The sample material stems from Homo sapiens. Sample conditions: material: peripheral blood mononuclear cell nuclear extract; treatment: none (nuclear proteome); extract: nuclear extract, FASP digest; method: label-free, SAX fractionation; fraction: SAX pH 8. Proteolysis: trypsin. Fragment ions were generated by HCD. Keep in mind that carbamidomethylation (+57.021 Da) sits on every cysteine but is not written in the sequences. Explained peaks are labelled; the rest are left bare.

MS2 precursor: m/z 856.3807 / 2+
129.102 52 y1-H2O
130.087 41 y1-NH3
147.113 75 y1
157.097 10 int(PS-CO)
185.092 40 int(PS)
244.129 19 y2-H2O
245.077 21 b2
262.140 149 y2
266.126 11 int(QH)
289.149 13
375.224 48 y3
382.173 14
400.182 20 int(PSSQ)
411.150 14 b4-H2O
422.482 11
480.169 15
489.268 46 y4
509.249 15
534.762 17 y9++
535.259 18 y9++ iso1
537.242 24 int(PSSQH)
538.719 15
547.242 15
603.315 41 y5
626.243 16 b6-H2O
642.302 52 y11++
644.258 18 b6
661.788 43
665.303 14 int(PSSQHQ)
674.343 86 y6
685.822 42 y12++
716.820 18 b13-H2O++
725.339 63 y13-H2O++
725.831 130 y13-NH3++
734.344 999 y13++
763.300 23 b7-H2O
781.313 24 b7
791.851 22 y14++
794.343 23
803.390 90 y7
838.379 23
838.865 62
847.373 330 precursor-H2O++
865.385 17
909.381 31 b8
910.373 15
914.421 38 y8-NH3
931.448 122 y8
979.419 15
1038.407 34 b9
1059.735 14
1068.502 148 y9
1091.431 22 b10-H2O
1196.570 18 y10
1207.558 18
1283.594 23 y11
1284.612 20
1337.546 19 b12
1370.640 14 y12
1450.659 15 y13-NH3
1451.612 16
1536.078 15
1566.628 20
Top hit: EDPSSQHQEANNLDK (confidence 99%)
Theoretical neutral mass: 1710.7445 Da; Mass error: +1.4 ppm; Bond coverage: 14 of 14; From protein: Sodium/hydrogen exchanger 9 (SLC9A9, Q8IVB4); Location: 501-515; Precursor neutral mass: 1710.747 Da